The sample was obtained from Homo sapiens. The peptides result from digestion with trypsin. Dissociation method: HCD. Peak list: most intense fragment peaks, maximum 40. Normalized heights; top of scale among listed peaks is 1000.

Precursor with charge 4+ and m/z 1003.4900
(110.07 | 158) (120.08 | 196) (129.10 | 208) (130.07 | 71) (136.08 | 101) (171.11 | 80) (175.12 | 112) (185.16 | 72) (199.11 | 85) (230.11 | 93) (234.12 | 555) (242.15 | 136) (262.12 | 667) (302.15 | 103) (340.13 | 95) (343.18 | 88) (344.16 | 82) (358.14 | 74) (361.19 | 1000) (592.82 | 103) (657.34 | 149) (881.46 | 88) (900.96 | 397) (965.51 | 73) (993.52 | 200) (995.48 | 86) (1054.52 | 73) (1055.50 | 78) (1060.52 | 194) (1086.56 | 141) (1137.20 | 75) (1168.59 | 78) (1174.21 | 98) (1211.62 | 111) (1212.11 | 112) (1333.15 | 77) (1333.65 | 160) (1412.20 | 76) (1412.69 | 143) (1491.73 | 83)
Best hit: NFVIQGGDPTGTGTGGESYWGKPFKDEFRPNLSHTGR with an M+1 precursor
Certainty: 90%
Molecular formula: C178H261N51O56 | Calculated mass: 4008.9143 Da | Share of listed intensity explained: 77% | Protein match: RING-type E3 ubiquitin-protein ligase PPIL2 (PPIL2, Q13356) | Position in protein: 327-363 | Stretches of unproven order: N1-F2, I4-D8, P9-T12, G13-T14, G15-Y19, G21-K22, P23-D26, F28-R29, P30-G36
Peak assignments:
(110.07 | 158) [immonium H] (120.08 | 196) [immonium F] (129.10 | 208) [none] (130.07 | 71) [none] (136.08 | 101) [immonium Y] (171.11 | 80) [PT-CO internal] (175.12 | 112) [y1] (185.16 | 72) [none] (199.11 | 85) [PT internal] (230.11 | 93) [none] (234.12 | 555) [a2] (242.15 | 136) [IQ internal] (262.12 | 667) [b2] (302.15 | 103) [none] (340.13 | 95) [none] (343.18 | 88) [b3-H2O] (344.16 | 82) [b3-NH3] (358.14 | 74) [QGGD internal] (361.19 | 1000) [b3] (592.82 | 103) [y10++] (657.34 | 149) [y11++] (881.46 | 88) [y8] (900.96 | 397) [y15++] (965.51 | 73) [none] (993.52 | 200) [y17++] (995.48 | 86) [none] (1054.52 | 73) [none] (1055.50 | 78) [none] (1060.52 | 194) [y29+++] (1086.56 | 141) [y18++] (1137.20 | 75) [none] (1168.59 | 78) [none] (1174.21 | 98) [none] (1211.62 | 111) [none] (1212.11 | 112) [none] (1333.15 | 77) [y23++] (1333.65 | 160) [y23++ M+1] (1412.20 | 76) [y25++] (1412.69 | 143) [y25++ M+1] (1491.73 | 83) [none]